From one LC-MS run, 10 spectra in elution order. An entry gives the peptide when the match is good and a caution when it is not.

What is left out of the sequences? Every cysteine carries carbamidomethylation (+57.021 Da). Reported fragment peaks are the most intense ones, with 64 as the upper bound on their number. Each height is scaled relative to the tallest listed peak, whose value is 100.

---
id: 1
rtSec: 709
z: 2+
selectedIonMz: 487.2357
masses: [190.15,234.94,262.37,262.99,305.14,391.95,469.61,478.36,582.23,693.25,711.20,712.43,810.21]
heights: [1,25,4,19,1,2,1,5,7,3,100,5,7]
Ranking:
1) YVENYGTK - 99%
Precursor error: +1.6 ppm | Explained intensity: 86% | Cleavages seen: 3 of 7 | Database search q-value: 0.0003 | Protein match: Uncharacterized protein (Amuc_1412, B2UKW2) | Precursor neutral mass: 972.457 Da | Order taken from the database: Y1-V2, N4-Y5, G6-K8
What each peak is:
m/z 234.94: a2
m/z 262.99: b2
m/z 305.14: y3
m/z 582.23: y5
m/z 693.25: y6-H2O
m/z 711.20: y6

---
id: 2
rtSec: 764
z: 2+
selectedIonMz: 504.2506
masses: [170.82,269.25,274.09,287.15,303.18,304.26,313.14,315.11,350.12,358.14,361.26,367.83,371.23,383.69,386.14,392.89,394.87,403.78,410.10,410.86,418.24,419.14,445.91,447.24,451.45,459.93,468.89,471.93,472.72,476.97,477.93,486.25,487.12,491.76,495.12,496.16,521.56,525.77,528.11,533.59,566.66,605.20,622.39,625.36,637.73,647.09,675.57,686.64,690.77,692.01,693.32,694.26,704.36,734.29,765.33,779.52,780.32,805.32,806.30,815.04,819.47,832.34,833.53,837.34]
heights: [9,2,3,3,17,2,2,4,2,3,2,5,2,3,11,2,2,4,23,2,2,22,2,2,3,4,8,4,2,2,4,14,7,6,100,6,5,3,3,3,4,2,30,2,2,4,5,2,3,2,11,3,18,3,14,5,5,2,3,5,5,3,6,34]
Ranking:
1) GIGSATCSVR - 50%
2) GLGSATCSVR - 50%
Leucine and isoleucine cannot be told apart here.
Precursor neutral mass: 1006.487 Da
What each peak is for the leading candidate:
m/z 170.82: b2
m/z 274.09: y2
m/z 287.15: a4
m/z 315.11: b4
m/z 361.26: y3
m/z 386.14: b5
m/z 410.10: y8-H2O++
m/z 419.14: y8++
m/z 495.12: parent-H2O++
m/z 622.39: y5
m/z 693.32: y6
m/z 694.26: y6 iso1
m/z 734.29: b8
m/z 780.32: y7
m/z 833.53: b9
m/z 837.34: y8

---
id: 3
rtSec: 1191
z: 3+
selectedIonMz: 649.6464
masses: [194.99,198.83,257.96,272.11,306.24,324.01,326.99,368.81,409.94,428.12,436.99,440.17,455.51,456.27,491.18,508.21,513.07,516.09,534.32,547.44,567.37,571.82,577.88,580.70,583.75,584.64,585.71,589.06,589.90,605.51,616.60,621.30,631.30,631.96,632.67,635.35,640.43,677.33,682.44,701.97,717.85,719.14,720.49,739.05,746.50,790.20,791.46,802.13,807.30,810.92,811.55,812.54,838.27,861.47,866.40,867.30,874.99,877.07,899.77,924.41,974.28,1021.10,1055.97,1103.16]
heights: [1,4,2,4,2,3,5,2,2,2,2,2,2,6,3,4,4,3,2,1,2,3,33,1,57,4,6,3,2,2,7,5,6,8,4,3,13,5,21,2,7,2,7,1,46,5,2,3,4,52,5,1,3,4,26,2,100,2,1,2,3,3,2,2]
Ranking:
1) VVQEGAADFSEDAAREPR - 99%
Precursor error: +2.3 ppm | Explained intensity: 58% | Cleavages seen: 7 of 17 | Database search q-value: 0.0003 | Protein match: Transcription termination factor Rho (rho, B2UQ10) | Precursor neutral mass: 1945.917 Da | Order taken from the database: A7-E16, P17-R18
What each peak is:
m/z 272.11: y2
m/z 326.99: b3
m/z 456.27: b4
m/z 513.07: b5
m/z 583.75: y16+++
m/z 682.44: y12++
m/z 717.85: y13++
m/z 746.50: y14++
m/z 810.92: y15++
m/z 838.27: b16++
m/z 874.99: y16++
m/z 924.41: y17++

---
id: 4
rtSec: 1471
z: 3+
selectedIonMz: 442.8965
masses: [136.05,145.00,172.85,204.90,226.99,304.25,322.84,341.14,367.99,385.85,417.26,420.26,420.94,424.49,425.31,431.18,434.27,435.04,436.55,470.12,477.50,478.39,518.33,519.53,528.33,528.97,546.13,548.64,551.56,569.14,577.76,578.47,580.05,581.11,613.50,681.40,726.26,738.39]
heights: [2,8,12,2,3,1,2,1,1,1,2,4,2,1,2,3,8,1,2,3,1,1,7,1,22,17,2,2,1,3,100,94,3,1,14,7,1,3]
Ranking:
1) TAVTDIEM[Oxidation]FRK - 99%
Precursor error: +2.1 ppm | Explained intensity: 47% | Cleavages seen: 4 of 10 | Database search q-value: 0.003 | Protein match: Elongation factor Tu (tuf, B2UQY9) | Precursor neutral mass: 1325.668 Da | Order taken from the database: T4-D5, I6-K11
What each peak is:
m/z 145.00: a2
m/z 172.85: b2
m/z 420.26: y6++
m/z 470.12: b5-H2O
m/z 528.33: y8++
m/z 577.76: y9++
m/z 613.50: y10++

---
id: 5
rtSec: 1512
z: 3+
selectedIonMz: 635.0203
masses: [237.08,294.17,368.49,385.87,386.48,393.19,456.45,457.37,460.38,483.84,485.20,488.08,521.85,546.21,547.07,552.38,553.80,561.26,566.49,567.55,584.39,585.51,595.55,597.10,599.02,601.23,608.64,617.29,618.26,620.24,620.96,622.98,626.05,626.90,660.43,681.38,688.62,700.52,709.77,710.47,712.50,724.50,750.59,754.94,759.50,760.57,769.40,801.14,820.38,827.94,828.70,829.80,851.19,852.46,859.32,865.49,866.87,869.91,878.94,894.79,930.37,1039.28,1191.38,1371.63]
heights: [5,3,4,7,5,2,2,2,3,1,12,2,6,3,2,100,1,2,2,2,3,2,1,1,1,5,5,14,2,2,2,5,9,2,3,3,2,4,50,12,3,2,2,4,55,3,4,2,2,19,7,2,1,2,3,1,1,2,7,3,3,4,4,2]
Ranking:
1) TFHVGGTATTAFKQPIVK - 99%
Precursor error: +1.4 ppm | Explained intensity: 62% | Cleavages seen: 10 of 17 | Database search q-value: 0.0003 | Protein match: DNA-directed RNA polymerase subunit beta' (rpoC, B2UQY1) | Precursor neutral mass: 1902.039 Da | Order taken from the database: T1-F2, G6-T10, P15-V17
What each peak is:
m/z 485.20: b4
m/z 552.38: y16+++
m/z 584.39: y5
m/z 660.43: b13++
m/z 681.38: y13++
m/z 709.77: y14++
m/z 712.50: y6
m/z 724.50: b14++
m/z 759.50: y15++
m/z 827.94: y16++
m/z 859.32: y7
m/z 878.94: b17++
m/z 930.37: y8
m/z 1191.38: b12

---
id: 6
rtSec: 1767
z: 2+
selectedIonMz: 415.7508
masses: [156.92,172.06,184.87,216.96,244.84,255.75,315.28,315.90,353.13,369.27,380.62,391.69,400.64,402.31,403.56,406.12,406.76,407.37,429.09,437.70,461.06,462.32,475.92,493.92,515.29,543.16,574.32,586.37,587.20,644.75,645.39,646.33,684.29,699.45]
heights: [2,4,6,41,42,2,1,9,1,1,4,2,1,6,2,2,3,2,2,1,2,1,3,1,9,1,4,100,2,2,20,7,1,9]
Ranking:
1) MIALNIR - 99%
Precursor error: +3.2 ppm | Explained intensity: 76% | Cleavages seen: 4 of 6 | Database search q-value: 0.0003 | Precursor neutral mass: 829.487 Da | Order taken from the database: N5-R7
What each peak is:
m/z 156.92: y1-H2O
m/z 216.96: a2
m/z 244.84: b2
m/z 315.90: b3
m/z 402.31: y3
m/z 406.76: parent-H2O++
m/z 429.09: b4
m/z 515.29: y4
m/z 586.37: y5
m/z 587.20: y5 iso1
m/z 699.45: y6

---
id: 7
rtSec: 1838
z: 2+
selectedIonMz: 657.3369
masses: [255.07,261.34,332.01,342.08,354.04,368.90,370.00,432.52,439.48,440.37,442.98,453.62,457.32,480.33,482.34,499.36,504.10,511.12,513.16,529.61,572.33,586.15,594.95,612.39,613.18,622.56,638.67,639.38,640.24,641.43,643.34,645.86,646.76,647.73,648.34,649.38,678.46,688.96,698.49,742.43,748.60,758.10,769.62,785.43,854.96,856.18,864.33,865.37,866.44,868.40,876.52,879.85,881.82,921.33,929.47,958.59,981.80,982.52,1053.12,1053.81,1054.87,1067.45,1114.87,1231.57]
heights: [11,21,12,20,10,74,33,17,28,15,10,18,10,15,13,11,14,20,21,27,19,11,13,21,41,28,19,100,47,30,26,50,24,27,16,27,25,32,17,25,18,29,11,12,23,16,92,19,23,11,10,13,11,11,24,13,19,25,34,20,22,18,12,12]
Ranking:
1) LFATDEVYEVK - 85%
Precursor error: +3.2 ppm | Explained intensity: 5% | Cleavages seen: 2 of 10 | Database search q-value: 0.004 | Protein match: Elongation factor 4 (lepA, B2UQX7) | Precursor neutral mass: 1312.659 Da | Order taken from the database: L1-F2, T4-K11
What each peak is:
m/z 261.34: b2
m/z 332.01: b3
m/z 648.34: parent-H2O++
m/z 982.52: y8

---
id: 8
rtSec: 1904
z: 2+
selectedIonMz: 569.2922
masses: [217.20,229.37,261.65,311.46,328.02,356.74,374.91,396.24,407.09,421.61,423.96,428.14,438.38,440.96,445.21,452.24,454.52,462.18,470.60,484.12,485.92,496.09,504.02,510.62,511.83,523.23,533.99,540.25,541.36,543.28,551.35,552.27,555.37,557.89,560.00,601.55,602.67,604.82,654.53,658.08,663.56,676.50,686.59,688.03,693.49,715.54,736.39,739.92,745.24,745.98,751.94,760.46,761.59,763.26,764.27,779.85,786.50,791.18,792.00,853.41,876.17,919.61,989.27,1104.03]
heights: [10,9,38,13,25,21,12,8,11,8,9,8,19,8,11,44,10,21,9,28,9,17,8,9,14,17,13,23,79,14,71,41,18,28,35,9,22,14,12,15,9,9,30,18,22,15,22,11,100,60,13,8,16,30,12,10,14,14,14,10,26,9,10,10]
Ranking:
1) NFLSCAANLK - 98%
Precursor error: +4.4 ppm | Explained intensity: 11% | Cleavages seen: 4 of 9 | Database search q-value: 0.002 | Protein match: GMP synthase (glutamine-hydrolyzing) (Amuc_0738, B2UQ39) | Precursor neutral mass: 1136.570 Da | Order taken from the database: N1-F2, C5-A6, A7-K10
What each peak is:
m/z 374.91: b3
m/z 428.14: y4-NH3
m/z 445.21: y4
m/z 462.18: b4
m/z 560.00: parent-H2O++
m/z 763.26: y7
m/z 876.17: y8

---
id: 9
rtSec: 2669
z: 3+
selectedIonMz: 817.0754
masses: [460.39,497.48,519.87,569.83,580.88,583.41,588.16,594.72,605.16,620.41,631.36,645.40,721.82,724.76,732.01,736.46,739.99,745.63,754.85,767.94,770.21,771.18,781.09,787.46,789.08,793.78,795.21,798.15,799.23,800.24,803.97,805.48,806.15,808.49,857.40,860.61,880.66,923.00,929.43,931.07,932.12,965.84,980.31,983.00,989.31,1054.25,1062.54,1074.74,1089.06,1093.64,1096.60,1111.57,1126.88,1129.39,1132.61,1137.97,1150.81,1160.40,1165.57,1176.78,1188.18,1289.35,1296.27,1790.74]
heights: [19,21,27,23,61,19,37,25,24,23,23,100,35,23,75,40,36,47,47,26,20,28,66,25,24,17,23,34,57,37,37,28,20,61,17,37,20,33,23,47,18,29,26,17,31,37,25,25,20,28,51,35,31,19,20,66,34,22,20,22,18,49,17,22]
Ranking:
1) MIETITEEQLTPQQAEFWVR - 90%
Precursor error: +2.0 ppm | Explained intensity: 27% | Cleavages seen: 7 of 19 | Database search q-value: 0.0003 | Protein match: Tetratricopeptide repeat protein (Amuc_1443, B2UKZ2) | Precursor neutral mass: 2448.204 Da | Order taken from the database: M1-I5, E7-L10, P12-A15, E16-F17, W18-V19
What each peak is:
m/z 460.39: y3
m/z 580.88: y9++
m/z 588.16: b5
m/z 594.72: b10++
m/z 631.36: y10++
m/z 645.40: b11++
m/z 736.46: y5
m/z 857.40: b15++
m/z 880.66: y14++
m/z 929.43: b8-H2O
m/z 931.07: y15++
m/z 1137.97: b19++
m/z 1160.40: y9
m/z 1289.35: b11

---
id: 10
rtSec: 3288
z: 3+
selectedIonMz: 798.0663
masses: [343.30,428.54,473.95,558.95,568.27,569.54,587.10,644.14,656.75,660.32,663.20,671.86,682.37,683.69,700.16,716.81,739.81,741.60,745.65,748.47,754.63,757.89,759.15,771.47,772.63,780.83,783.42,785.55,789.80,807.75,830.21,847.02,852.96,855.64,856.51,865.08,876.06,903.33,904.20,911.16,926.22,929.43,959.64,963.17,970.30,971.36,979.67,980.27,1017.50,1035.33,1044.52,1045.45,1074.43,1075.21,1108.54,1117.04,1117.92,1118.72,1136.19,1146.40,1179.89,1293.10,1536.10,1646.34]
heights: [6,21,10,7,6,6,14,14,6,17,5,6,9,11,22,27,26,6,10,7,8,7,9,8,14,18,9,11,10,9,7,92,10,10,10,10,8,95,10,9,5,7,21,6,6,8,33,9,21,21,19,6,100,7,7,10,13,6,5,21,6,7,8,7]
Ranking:
1) MINDLINQM[Oxidation]VEAGVHLGHQTR - 90%
Precursor error: -0.7 ppm | Explained intensity: 40% | Cleavages seen: 6 of 20 | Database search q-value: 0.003 | Protein match: Small ribosomal subunit protein uS2 (rpsB, B2UPX6) | Precursor neutral mass: 2391.177 Da | Order taken from the database: D4-L5, Q8-R21
What each peak is:
m/z 587.10: b5
m/z 682.37: b6-H2O
m/z 716.81: y19+++ or y13-H2O++
m/z 754.63: y20+++
m/z 789.80: y14++
m/z 847.02: y15++
m/z 903.33: y16++
m/z 929.43: y8-H2O
m/z 1017.50: y18++
m/z 1074.43: y19++

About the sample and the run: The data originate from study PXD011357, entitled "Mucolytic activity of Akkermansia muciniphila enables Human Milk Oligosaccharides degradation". This sample is of Akkermansia muciniphila ATCC BAA-835 origin. The study asks whether Akkermansia muciniphila can grow on human milk and degrade human milk oligosaccharides using its mucin-degrading enzymes. Label-free proteomics compared cells grown in basal medium with purified mucin (15 h) against cells grown with 10% human milk (48 h), with 4 biological replicates each and each gel lane cut into three slices. Protease for the digest: trypsin. Peptides were fragmented with CID and the spectra were recorded on LTQ Orbitrap. Low-resolution MS/MS; allow 0.5 m/z on fragment masses.